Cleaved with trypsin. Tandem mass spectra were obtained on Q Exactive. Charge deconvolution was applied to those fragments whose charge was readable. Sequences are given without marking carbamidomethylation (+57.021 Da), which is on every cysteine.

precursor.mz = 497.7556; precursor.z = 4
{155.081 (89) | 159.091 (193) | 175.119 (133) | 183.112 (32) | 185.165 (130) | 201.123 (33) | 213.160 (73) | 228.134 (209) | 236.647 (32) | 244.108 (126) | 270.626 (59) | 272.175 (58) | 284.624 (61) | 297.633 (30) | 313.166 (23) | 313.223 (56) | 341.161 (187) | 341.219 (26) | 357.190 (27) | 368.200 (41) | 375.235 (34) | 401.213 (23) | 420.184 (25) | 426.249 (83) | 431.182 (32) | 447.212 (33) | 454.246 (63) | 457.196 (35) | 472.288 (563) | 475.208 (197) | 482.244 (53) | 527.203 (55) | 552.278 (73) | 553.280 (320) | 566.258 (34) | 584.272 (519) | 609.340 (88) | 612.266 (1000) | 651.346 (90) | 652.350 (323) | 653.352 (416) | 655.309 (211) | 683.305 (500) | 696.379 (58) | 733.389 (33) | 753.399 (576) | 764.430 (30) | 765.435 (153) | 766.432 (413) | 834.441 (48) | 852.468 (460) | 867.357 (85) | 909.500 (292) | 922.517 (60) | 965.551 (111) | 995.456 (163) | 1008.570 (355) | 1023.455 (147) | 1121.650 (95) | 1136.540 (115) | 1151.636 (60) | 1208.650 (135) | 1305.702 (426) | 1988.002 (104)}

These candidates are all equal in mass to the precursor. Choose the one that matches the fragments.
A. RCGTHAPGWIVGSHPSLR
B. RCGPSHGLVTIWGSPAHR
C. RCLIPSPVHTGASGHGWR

Select A (RCGTHAPGWIVGSHPSLR).

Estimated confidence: confident
Peaks accounted for: PG internal 155.08 | imm. W 159.09 | y(1) 175.12 | SL-18 internal 183.11 | IV-28 internal 185.17 | SL internal 201.12 | IV internal 213.16 | y(4)-17^2 228.13 | y(4)^2 236.65 | GW internal 244.11 | b(5)-18^2 297.63 | PGW internal 341.16 | GWI internal 357.19 | y(7)-18^2 368.20 | y(3) 375.24 | a(4) 447.21 | PGWI internal 454.25 | b(4)-18 457.20 | y(4) 472.29 | b(4) 475.21 | a(5) 584.27 | y(5) 609.34 | b(5) 612.27 | y(12)^2 653.35 | a(6) 655.31 | b(6) 683.31 | y(6) 696.38 | y(7) 753.40 | y(8) 852.47 | y(9) 965.55 | a(9) 995.46 | b(9) 1023.46 | b(10) 1136.54 | y(10) 1151.64 | y(11) 1208.65 | y(12) 1305.70 | prec 1988.00